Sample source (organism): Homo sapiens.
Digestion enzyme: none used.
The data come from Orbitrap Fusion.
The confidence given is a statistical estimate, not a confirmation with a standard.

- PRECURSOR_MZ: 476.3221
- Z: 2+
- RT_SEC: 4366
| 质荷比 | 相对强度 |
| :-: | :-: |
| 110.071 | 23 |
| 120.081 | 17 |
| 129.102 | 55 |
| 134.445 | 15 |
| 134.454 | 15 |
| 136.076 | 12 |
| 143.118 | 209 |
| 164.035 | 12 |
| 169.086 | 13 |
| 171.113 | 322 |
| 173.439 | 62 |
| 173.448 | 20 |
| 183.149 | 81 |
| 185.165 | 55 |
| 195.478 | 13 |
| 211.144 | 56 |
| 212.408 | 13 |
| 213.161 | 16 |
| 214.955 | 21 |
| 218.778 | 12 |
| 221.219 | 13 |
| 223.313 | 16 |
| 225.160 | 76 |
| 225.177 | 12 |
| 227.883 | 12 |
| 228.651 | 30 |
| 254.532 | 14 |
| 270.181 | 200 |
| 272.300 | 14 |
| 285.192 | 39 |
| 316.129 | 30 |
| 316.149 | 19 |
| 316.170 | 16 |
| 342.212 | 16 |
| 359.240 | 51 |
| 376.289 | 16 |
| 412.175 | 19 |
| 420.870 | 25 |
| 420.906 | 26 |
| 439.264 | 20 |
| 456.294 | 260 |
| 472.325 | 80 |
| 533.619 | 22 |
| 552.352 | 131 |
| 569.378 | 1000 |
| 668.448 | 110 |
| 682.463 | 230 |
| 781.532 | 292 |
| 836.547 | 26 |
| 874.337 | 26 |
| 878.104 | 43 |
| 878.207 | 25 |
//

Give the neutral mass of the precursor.
The calculation (m/z − 1.00728) × 2 returns 950.630 Da.

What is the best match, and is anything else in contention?
AVVLPLARI (99%)

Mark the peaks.
143.118 [a2] | 171.113 [b2] | 183.149 [internal LP-CO] | 185.165 [internal VL-CO] | 211.144 [internal LP] | 213.161 [internal VL] | 270.181 [b3] | 285.192 [y5++] | 342.212 [y3-NH3] | 359.240 [y3] | 472.325 [y4] | 552.352 [y5-NH3] | 569.378 [y5] | 682.463 [y6] | 781.532 [y7]

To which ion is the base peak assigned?
The ion y5 accounts for m/z 569.378: the last 5 residues (PLARI), charge 1+.